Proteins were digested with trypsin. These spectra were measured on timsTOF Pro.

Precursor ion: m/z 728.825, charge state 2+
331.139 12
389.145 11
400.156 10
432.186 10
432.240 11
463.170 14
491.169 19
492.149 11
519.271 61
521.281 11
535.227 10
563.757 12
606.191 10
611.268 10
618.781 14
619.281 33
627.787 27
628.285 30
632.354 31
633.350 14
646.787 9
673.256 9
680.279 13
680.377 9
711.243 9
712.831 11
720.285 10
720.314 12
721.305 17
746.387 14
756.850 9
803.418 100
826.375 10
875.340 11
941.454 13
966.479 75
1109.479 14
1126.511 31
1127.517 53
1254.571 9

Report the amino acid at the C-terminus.
Lysine, K.

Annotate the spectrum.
{"331.139": "b3+", "432.240": "y4+", "491.169": "b4+", "519.271": "y5+", "563.757": "y10++", "618.781": "y11-H2O++", "627.787": "y11++", "628.285": "y11++ 13C", "632.354": "y6+", "720.314": "prec-NH3++", "803.418": "y8+", "966.479": "y9+", "1109.479": "y10-NH3+", "1126.511": "y10+", "1254.571": "y11+"}

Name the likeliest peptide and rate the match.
{"MAQC[+57.0215]YGNISDLGK": 0.99}

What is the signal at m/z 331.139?
The ion b3+ gives the peak at m/z 331.139; it corresponds to the first 3 residues (MAQ), charge 1+.

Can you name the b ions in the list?
b3 and b4.

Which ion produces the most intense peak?
The m/z 803.418 peak is y8+, meaning the last 8 residues (GNISDLGK), charge 1+.

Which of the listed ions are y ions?
y4, y5, y6, y8, y9, y10 and y11.